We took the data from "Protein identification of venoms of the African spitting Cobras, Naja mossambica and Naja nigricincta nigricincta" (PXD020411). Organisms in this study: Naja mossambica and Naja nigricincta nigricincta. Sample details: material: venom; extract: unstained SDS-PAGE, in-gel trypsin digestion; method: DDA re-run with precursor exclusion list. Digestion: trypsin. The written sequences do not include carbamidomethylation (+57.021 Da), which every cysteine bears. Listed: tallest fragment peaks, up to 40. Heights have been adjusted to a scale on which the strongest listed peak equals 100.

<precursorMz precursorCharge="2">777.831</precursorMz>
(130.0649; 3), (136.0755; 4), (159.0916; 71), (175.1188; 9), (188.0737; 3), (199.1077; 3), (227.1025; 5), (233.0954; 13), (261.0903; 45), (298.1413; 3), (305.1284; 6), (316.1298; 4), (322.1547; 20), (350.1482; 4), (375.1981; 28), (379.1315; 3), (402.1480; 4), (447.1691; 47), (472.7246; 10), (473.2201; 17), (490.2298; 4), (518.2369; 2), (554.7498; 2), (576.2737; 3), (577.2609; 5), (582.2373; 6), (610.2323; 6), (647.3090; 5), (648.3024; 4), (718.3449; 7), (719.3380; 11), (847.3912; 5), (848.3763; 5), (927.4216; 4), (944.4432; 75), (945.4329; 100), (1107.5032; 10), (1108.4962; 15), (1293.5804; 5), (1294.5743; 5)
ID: MEWYPEAASN(+0.98)AER, 99%
Modified residues: deamidation on N10
Elemental formula: C67H95N17O24S
Calculated mass: 1553.6457 Da
Share of listed intensity explained: 76%
Protein: ShKT domain-containing protein (A0A8C6Y1Y2)
Position in protein: 57-69
Precursor neutral mass: 1553.647 Da
Peak assignments: 136.0755: imm Y; 159.0916: imm W; 175.1188: y1; 199.1077: PE-CO internal; 227.1025: PE internal; 233.0954: a2; 261.0903: b2; 298.1413: PEA internal; 316.1298: EW internal; 322.1547: WY-CO internal; 350.1482: WY internal; 375.1981: y3; 447.1691: b3; 473.2201: y9++; 490.2298: y4; 554.7498: y10++; 577.2609: y5; 582.2373: a4; 610.2323: b4; 648.3024: y6; 719.3380: y7; 848.3763: y8; 927.4216: y9-H2O; 945.4329: y9; 1108.4962: y10; 1294.5743: y11